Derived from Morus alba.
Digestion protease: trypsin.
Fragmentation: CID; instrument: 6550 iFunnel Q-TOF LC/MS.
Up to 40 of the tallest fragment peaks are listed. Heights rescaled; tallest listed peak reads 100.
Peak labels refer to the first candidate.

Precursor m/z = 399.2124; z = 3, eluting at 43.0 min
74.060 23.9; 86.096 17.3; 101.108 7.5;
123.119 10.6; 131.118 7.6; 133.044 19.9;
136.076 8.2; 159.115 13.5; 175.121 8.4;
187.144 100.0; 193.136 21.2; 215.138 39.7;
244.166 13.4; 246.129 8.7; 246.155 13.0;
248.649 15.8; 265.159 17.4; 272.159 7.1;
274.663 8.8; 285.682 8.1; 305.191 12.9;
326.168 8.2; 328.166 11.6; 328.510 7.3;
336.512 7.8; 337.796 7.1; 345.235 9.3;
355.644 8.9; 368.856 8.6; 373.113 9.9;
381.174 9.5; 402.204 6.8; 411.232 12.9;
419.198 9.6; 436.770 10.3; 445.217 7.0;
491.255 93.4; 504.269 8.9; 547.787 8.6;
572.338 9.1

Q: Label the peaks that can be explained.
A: {"175.121": "y_1+ +R", "246.155": "y_2+ +A", "248.649": "y_4++ +HI", "305.191": "y_5++ +L", "411.232": "y_7++ +PD", "491.255": "y_8++ +C[Carbamidomethyl]", "547.787": "y_9++ +L", "215.138": "b_2+ +TL", "419.198": "b_7++", "74.060": "a_1+", "187.144": "a_2+", "326.168": "int PDL", "373.113": "int C[Carbamidomethyl]PD", "86.096": "imm L/I"}

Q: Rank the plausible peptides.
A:
1. TLC[Carbamidomethyl]PDLHIAR [99%]

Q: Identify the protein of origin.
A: Vacuolar protein sorting-associated protein 29 (L484_006126, W9RTS2, Morus notabilis), residues 52 to 61.

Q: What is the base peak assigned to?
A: The peak at m/z 187.144 comes from a_2+, that is, the first 2 residues (TL), charge 1+, minus CO.

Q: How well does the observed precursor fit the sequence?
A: Taking 399.2133 as the calculated m/z, the error equals -2.1 ppm.